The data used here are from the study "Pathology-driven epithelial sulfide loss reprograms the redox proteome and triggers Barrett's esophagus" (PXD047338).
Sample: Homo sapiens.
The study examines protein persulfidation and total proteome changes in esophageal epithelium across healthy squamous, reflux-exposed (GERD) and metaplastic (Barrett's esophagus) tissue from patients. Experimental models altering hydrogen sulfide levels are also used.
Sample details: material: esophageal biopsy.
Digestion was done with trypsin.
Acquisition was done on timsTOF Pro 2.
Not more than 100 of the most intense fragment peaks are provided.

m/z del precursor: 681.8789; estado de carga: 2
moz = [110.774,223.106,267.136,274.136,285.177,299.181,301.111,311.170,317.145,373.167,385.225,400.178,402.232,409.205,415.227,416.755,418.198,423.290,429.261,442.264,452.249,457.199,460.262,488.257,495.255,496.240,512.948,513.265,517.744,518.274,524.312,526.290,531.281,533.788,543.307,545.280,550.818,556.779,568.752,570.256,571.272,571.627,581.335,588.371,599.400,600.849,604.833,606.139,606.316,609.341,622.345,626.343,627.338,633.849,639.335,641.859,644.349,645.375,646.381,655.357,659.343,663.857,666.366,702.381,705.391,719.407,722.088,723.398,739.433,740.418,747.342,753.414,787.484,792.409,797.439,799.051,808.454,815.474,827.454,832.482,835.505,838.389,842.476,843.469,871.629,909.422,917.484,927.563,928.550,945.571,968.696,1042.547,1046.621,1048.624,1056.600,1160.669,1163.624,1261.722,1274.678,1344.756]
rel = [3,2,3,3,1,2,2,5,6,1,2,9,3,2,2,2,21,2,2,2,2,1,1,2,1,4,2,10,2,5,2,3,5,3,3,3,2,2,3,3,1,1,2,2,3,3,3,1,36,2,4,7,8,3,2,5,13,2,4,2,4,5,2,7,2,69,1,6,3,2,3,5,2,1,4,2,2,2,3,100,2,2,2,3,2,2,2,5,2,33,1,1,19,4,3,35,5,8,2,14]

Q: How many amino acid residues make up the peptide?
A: Number of residues: 12.

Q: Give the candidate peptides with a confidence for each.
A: TTNTILLSSEKR 0.99

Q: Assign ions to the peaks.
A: y7 at 832.48, y6 at 719.41, y5 at 606.32, y10 at 1160.67, y8 at 945.57, b4 at 418.20, y9 at 1046.62, b6 at 644.35, b5-H2O at 513.27, b4-H2O at 400.18, y11 at 1261.72, b6-NH3 at 627.34, y6-NH3 at 702.38, b6-H2O at 626.34, b3 at 317.15, b5 at 531.28, y8-H2O at 927.56, y11-H2O++ at 622.35, b7-H2O at 739.43, b8-NH3 at 827.45, y7++ at 416.76, y3-NH3 at 415.23, y7-NH3 at 815.47, b7-NH3 at 740.42, internal NTIL at 442.26, y8-NH3 at 928.55, b10-H2O at 1042.55

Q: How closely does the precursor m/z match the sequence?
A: The expected m/z is 681.8830, making the error -6.0 ppm.

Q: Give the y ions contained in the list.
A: y5, y6, y7, y8, y9, y10 and y11.